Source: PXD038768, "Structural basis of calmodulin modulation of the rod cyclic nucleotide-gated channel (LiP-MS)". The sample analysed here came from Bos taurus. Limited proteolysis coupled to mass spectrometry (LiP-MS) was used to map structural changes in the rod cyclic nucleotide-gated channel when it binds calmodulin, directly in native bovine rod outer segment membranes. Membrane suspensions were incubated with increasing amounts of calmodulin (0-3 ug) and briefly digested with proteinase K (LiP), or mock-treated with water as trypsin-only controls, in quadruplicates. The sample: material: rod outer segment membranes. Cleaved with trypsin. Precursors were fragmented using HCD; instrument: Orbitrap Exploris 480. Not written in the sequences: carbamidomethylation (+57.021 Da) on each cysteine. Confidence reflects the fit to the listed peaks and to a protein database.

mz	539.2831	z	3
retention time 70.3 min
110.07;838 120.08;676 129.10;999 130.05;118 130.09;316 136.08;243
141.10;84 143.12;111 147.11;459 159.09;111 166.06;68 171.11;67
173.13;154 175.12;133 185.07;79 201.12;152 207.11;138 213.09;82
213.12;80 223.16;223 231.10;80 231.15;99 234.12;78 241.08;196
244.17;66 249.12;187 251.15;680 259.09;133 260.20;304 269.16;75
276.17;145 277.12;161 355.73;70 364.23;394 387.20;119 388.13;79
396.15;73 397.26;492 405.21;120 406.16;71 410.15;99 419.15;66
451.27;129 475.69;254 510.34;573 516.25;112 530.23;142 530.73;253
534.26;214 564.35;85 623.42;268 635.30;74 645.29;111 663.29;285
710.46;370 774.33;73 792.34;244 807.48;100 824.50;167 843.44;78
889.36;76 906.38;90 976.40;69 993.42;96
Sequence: KFEEEENSLLHLK (confidence 99%)
Modified residues: none
Elemental formula: C72H114N18O24
Monoisotopic mass: 1614.8253 Da
Mass error: +1.3 ppm
Explained intensity: 79%
From protein: Serum paraoxonase/arylesterase 2 (PON2, Q58DS7)
Position in protein: 144-156
Order taken from the database: K1-F2
Explained peaks:
| m/z | ion |
|---|---|
| 110.07 | immonium H |
| 120.08 | immonium F |
| 129.10 | y1-H2O |
| 130.09 | y1-NH3 |
| 147.11 | y1 |
| 173.13 | int. SL-CO |
| 201.12 | int. SL |
| 223.16 | int. LH-CO |
| 231.10 | int. EE-CO |
| 241.08 | int. EE-H2O |
| 249.12 | int. FE-CO |
| 251.15 | int. LH |
| 259.09 | int. EE |
| 260.20 | y2 |
| 276.17 | b2 |
| 277.12 | int. FE |
| 355.73 | y6^2+ |
| 364.23 | int. LLH |
| 387.20 | b3-H2O |
| 388.13 | int. EEE |
| 397.26 | y3 |
| 405.21 | b3 |
| 406.16 | int. FEE |
| 451.27 | int. SLLH |
| 510.34 | y4 |
| 516.25 | b4-H2O |
| 534.26 | b4 |
| 623.42 | y5 |
| 635.30 | a5 |
| 645.29 | b5-H2O |
| 663.29 | b5 |
| 710.46 | y6 |
| 774.33 | b6-H2O |
| 792.34 | b6 |
| 807.48 | y7-NH3 |
| 824.50 | y7 |
| 889.36 | b7-NH3 |
| 906.38 | b7 |
| 976.40 | b8-NH3 |
| 993.42 | b8 |